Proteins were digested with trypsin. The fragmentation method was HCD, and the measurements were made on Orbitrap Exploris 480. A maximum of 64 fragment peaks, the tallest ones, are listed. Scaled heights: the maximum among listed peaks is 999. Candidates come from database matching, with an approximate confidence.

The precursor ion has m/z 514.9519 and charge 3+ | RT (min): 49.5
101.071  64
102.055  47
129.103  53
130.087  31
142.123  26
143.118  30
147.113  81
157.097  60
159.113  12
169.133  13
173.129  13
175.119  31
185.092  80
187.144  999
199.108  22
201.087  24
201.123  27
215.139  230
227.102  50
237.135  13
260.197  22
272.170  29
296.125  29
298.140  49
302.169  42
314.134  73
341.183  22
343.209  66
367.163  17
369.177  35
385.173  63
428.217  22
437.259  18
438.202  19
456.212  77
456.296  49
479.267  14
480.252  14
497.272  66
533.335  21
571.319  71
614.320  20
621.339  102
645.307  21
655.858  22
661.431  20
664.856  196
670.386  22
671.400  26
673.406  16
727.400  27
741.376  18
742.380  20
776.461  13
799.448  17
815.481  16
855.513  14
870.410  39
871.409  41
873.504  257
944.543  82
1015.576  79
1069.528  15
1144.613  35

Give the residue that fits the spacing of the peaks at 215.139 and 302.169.
The distance between the peaks is 87.030, which fits the residue mass of serine (S), 87.032.

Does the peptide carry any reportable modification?
No.

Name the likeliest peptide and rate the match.
- TISPEAAPDKATTIK (99%)

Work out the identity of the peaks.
{"imm. E": 102.055, "y1-H2O+": 129.103, "y1-NH3+": 130.087, "y1+": 147.113, "int. SP-CO": 157.097, "int. IS-CO": 173.129, "int. SP": 185.092, "a2+": 187.144, "int. PE-CO": 199.108, "int. EA": 201.087, "int. IS": 201.123, "b2+": 215.139, "int. PE": 227.102, "y2+": 260.197, "int. SPE-H2O": 296.125, "int. PEA": 298.140, "b3+": 302.169, "int. SPE": 314.134, "int. PDK": 341.183, "int. PEAA": 369.177, "int. SPEA": 385.173, "y8++": 437.259, "y5+": 533.335, "y12++": 621.339, "y13-H2O++": 655.858, "y6+": 661.431, "y13++": 664.856, "y7+": 776.461, "y8+": 873.504, "y9+": 944.543, "y10+": 1015.576, "y11+": 1144.613}
Likely co-fragmented peptide: GRNPSTGAEVDIPAR/3 at m/z 513.93, with y1+ 175.119, y3+ 343.209, y4+ 456.296, y5+ 571.319, y6+ 670.386, b9+ 870.410